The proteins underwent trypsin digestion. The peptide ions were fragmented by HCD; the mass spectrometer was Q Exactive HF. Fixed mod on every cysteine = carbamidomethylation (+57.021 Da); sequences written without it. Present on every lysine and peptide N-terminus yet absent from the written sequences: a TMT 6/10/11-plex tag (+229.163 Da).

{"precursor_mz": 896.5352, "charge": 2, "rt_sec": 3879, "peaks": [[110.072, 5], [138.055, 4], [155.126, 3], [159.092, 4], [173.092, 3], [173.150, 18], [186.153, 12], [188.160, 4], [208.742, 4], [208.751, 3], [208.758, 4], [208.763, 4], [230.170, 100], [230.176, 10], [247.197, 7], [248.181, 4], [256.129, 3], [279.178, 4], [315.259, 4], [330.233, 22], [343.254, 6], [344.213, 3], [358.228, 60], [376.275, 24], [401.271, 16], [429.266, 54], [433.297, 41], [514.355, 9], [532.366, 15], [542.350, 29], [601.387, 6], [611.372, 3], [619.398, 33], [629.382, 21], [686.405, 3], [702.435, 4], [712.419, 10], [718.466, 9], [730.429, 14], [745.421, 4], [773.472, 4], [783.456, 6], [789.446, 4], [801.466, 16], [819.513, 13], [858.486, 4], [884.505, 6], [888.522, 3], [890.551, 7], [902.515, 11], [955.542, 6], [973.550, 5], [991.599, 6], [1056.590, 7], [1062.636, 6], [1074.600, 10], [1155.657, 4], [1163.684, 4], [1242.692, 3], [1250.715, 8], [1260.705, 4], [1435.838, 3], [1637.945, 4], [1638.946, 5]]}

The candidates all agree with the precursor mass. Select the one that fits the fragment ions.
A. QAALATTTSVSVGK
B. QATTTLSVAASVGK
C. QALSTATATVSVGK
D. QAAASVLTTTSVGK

The answer is C, QALSTATATVSVGK. b and y ion matches: 9 for A, 7 for B, 21 for C and 8 for D.

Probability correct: 99%
Fragment assignments:
int. TA: 173.092
intact tag: 230.170
a1: 330.233
b1: 358.228
y1: 376.275
a2: 401.271
b2: 429.266
y2: 433.297
a3: 514.355
y3: 532.366
b3: 542.350
y4-H2O: 601.387
b4-H2O: 611.372
y4: 619.398
b4: 629.382
a5: 702.435
b5-H2O: 712.419
y5: 718.466
b5: 730.429
a6: 773.472
b6-H2O: 783.456
b6: 801.466
y6: 819.513
b7-H2O: 884.505
y7: 890.551
b7: 902.515
b8-H2O: 955.542
b8: 973.550
y8: 991.599
b9-H2O: 1056.590
y9: 1062.636
b9: 1074.600
b10-H2O: 1155.657
y10: 1163.684
b11-H2O: 1242.692
y11: 1250.715
b11: 1260.705